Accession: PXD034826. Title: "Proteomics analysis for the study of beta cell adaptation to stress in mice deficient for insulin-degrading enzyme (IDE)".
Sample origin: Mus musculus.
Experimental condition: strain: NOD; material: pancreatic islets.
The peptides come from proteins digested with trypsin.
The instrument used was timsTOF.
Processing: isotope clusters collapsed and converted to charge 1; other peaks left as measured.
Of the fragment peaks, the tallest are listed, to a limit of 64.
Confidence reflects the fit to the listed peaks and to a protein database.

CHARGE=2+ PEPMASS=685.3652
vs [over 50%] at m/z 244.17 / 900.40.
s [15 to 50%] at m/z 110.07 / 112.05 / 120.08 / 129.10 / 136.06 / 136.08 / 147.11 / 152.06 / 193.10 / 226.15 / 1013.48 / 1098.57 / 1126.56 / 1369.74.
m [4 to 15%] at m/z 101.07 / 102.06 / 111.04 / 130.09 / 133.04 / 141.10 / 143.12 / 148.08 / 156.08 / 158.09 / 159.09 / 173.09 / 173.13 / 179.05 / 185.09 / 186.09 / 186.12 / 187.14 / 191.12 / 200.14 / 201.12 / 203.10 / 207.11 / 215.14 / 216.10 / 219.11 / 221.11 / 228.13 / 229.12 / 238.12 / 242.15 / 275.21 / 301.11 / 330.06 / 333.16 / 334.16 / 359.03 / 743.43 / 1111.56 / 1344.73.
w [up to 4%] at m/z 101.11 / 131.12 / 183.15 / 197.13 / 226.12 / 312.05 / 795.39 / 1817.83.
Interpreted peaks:
101.11,K immonium
129.10,y1-H2O+
130.09,y1-NH3+
147.11,y1+
159.09,W immonium
226.15,y2-H2O+
244.17,y2+
900.40,b7+
1013.48,b8+
1098.57,a9+
1126.56,b9+
Top candidate: GRDWNVD[Carbamidomethyl]LIPK
Conf.: very low
Close rivals: GRD[Carbamidomethyl]WNVDLIPK (very low); [Carbamidomethyl]-GRDWNVDLIPK (very low)
Precursor neutral mass: 1368.716 Da